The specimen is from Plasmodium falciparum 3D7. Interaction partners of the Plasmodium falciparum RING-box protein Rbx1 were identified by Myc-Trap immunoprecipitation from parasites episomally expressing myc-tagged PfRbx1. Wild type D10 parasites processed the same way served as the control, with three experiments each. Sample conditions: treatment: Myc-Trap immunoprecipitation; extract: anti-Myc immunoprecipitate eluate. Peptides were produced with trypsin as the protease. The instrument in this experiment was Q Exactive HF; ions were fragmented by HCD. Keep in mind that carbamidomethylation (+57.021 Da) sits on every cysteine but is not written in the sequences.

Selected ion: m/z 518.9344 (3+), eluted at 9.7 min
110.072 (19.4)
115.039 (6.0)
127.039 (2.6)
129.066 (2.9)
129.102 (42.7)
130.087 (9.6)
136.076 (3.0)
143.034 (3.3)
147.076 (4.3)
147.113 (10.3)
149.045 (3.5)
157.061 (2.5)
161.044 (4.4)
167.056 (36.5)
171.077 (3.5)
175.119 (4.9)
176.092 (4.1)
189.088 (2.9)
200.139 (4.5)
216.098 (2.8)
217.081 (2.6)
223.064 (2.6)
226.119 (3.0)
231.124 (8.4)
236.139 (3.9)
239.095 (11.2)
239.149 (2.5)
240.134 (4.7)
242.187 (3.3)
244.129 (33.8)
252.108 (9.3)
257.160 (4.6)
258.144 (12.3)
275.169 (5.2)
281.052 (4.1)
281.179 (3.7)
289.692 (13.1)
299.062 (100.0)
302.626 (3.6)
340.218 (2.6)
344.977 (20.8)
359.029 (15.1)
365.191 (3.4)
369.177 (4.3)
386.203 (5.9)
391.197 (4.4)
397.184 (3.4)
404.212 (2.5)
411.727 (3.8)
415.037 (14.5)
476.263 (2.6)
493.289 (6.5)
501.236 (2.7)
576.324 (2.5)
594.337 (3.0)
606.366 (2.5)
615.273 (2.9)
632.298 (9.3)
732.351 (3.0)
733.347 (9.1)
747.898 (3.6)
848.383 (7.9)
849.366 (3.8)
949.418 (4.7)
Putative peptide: IKHNLTDTNNEQK
Confidence in the match: 0.99
Modified residues: none; Formula: C64H107N21O24; Mass error: +1.0 ppm; Backbone bonds with an ion: 9 of 12; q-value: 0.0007; Source protein: Mini-chromosome maintenance complex-binding protein, putative (PF3D7_1412100, Q8ILX3); Residues: 802-814; Order not shown by the fragments: I1-K2, H3-N4
Assigned peaks: 110.072 [immonium H], 129.102 [y1-H2O], 130.087 [y1-NH3], 147.113 [y1], 242.187 [b2], 257.160 [y2-H2O], 258.144 [y2-NH3], 275.169 [y2], 365.191 [int HNL], 386.203 [y3-H2O], 404.212 [y3], 411.727 [b7^2], 476.263 [b4-NH3], 493.289 [b4], 501.236 [y4-NH3], 606.366 [b5], 615.273 [y5-NH3], 632.298 [y5], 733.347 [y6], 848.383 [y7], 949.418 [y8]